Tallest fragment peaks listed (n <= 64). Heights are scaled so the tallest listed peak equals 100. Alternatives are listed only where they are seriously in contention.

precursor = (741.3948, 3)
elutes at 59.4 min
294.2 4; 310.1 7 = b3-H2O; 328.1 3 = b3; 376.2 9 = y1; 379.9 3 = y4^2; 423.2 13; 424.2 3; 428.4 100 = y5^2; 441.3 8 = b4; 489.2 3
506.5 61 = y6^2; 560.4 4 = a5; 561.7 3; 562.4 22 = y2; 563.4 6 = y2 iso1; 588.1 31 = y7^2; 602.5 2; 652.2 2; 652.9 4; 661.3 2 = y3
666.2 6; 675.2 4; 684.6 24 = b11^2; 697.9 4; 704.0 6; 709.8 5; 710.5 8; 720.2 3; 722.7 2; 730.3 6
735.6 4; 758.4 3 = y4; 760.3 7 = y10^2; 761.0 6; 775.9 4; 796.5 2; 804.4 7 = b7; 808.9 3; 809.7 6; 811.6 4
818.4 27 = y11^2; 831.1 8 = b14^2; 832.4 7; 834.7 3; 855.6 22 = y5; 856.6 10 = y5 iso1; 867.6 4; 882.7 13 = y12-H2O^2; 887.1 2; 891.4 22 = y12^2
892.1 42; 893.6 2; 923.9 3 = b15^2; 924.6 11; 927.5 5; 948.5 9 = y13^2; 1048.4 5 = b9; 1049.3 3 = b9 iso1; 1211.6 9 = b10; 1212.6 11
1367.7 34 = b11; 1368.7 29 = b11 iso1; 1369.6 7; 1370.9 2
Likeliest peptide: (+42.01)-ALTLFDTDEYRPPVWK(+229.16)
Match confidence: 99%
Formula: C102[13C]4H157N22[15N]O29
Calculated monoisotopic mass: 2221.1622 Da
Mass error: +0.2 ppm
Protein: N-chimaerin (CHN1, P15882)
Protein positions: 2-17
Observed mass: 2221.163 Da

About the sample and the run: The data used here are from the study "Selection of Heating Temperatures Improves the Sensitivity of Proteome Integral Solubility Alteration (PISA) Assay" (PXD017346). The origin of the sample is Homo sapiens. Experimental condition: material: cell line lysate. enzyme=trypsin. Fragmentation: CID; instrument: Orbitrap Fusion. Expect fragment mass errors of up to 0.5 m/z.